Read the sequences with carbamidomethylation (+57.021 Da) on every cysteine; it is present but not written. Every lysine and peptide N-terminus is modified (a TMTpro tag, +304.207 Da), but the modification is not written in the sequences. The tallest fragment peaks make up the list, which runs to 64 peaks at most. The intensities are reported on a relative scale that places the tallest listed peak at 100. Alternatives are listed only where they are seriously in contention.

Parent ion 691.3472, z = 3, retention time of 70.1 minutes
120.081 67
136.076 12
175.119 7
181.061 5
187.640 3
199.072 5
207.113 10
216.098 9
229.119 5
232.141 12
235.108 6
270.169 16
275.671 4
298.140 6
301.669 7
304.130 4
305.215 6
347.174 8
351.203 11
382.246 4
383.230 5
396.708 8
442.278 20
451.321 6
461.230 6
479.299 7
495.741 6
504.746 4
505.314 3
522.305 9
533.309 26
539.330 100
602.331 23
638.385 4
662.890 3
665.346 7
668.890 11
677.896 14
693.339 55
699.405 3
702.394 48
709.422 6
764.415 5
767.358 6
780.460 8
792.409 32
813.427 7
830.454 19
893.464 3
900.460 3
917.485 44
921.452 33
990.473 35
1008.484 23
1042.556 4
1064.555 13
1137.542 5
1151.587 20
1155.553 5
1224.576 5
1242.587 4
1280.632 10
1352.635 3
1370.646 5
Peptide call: PMCVESFSQYPPLGR - 0.99
Modifications: only the fixed ones
Chemical formula: C86[13C]7H143N21[15N]2O26S2
Mass error: +0.3 ppm
Matched intensity: 79%
Source protein: Elongation factor 1-alpha 2 (Eef1a2, P62631)
Neutral mass: 2071.020 Da
Order not fixed by the main ion series: P1-M2, P12-L13
Annotated peaks:
immonium F	120.08
immonium Y	136.08
y1+	175.12
internal SF-CO	207.11
internal SQ	216.10
internal VE	229.12
y2+	232.14
internal SF	235.11
y5++	270.17
intact tag	305.22
y4+	442.28
a2+	505.31
y5-NH3+	522.31
b2+	533.31
y5+	539.33
a3+	665.35
b3+	693.34
y6+	702.39
a4+	764.42
b4+	792.41
y7-NH3+	813.43
y7+	830.45
y8-NH3+	900.46
y8+	917.49
b5+	921.45
b6-H2O+	990.47
b6+	1008.48
y9+	1064.56
b7-H2O+	1137.54
y10+	1151.59
b7+	1155.55
b8-H2O+	1224.58
b8+	1242.59
y11+	1280.63
b9-H2O+	1352.64
b9+	1370.65

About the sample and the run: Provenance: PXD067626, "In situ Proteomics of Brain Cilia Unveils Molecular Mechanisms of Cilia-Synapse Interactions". Organism(s): Mus musculus. The protease used was trypsin. Ion dissociation was performed by HCD.